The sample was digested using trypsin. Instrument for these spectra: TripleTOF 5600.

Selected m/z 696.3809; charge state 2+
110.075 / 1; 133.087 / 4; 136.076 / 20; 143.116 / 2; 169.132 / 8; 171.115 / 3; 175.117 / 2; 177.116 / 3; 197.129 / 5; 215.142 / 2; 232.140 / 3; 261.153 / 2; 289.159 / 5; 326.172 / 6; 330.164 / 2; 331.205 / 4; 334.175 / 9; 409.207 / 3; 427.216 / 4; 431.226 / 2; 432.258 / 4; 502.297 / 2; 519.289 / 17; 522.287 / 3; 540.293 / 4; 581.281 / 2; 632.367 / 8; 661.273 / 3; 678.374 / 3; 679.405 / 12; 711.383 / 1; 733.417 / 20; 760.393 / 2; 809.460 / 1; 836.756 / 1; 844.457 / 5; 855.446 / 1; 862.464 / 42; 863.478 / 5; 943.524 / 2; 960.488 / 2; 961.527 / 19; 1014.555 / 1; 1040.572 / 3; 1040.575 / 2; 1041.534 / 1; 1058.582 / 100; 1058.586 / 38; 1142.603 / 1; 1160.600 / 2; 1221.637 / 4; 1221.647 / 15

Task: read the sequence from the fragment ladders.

The precursor's neutral mass is 1390.747 Da, given m/z 696.3809 and charge 2+.

With water plus a proton (19.018) as the starting point, the y ladder from the C-terminus reads:
y1 175.117: +156.099 = R
y2 232.140: +57.023 = G
y3 331.205: +99.065 = V
y4 432.258: +101.053 = T
y5 519.289: +87.031 = S
y6 632.367: +113.078 = L/I
y7 733.417: +101.050 = T
y8 862.464: +129.047 = E
y9 961.527: +99.063 = V
y10 1058.586: +97.059 = P
y11 1221.647: +163.061 = Y
MH+ - last y ion: 170.11 = possibly A + V, or G + L/I (order not shown)

The b series is read from the N-terminus and starts from a proton (1.007):
b2 171.115: +170.108 = possibly A + V, or G + L/I (order not shown)
b3 334.175: +163.060 = Y
b4 431.226: +97.051 = P
b? 760.393: +329.167 = an unassigned stretch

Reading, N- to C-terminus: (170.108 Da)YPVETLSTVGR (unresolved stretches are given as masses). Mass does not tell L from I, so L stands for either.

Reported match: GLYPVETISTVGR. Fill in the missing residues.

- GL: calculated 170.106, observed 170.108
The whole peptide comes to 1390.746 Da, against 1390.747 measured.

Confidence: very high, 99%
Identified fragments:
Imm-Y	136.076
a2	143.116
internal-PV-CO	169.132
b2	171.115
y1	175.117
internal-PV	197.129
y2	232.140
internal-PVE	326.172
internal-VET	330.164
y3	331.205
b3	334.175
internal-PVET	427.216
b4	431.226
y4	432.258
y5	519.289
y6	632.367
y7	733.417
b7	760.393
y8-H2O	844.457
b8-H2O	855.446
y8	862.464
y9-H2O	943.524
b9	960.488
y9	961.527
y10-H2O	1040.572
y10	1058.586
b11-H2O	1142.603
b11	1160.600
y11	1221.647